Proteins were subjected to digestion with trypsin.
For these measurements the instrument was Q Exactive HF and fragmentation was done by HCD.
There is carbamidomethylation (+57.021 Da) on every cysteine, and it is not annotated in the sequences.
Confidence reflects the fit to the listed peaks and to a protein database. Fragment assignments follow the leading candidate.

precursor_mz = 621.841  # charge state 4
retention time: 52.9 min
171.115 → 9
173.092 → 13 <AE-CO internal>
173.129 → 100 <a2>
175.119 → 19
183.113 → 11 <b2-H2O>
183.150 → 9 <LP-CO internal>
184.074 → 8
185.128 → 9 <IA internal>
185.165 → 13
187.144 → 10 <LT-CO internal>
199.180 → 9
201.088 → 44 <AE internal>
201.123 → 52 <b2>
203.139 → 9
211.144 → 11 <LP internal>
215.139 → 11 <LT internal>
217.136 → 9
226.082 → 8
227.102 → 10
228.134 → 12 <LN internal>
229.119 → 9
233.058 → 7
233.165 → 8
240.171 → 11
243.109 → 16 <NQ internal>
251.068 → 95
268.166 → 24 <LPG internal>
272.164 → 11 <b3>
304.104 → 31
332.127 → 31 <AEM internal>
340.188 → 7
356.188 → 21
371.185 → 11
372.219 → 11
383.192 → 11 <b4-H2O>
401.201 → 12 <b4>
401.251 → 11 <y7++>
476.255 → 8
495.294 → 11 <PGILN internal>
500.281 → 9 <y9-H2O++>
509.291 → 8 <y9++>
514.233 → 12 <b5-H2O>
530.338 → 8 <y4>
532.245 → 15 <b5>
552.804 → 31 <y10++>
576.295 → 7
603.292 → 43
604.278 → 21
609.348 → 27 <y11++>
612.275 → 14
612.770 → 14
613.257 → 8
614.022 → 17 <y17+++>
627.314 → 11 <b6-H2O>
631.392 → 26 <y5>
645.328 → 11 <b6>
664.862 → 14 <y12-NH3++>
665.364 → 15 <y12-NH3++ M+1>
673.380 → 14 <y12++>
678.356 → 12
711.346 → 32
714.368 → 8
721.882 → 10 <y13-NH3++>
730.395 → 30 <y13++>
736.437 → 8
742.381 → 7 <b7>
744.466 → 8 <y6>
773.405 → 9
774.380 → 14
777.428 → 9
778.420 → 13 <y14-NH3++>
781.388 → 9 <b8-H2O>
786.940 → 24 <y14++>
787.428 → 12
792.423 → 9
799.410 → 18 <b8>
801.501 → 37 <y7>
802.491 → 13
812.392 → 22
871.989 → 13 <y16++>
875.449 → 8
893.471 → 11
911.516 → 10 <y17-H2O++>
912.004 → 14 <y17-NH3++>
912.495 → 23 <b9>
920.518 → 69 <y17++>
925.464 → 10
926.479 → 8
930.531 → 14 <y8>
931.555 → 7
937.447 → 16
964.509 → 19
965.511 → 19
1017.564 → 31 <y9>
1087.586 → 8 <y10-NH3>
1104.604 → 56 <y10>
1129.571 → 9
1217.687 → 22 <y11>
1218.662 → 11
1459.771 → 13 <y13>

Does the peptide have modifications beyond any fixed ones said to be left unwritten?
No modifications to list.

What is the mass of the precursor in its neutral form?
By the relation M = (m/z − 1.00728) × 4, M is 2483.335 Da.

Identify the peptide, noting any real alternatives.
SIAEMLPGILNQLSSEGLTNLRK
Conf.: near certain

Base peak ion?
m/z 173.129 represents a2, namely the first 2 residues (SI), charge 1+, minus CO.

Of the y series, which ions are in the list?
y4, y5, y6, y7, y8, y9, y10, y11, y12, y13, y14, y16 and y17.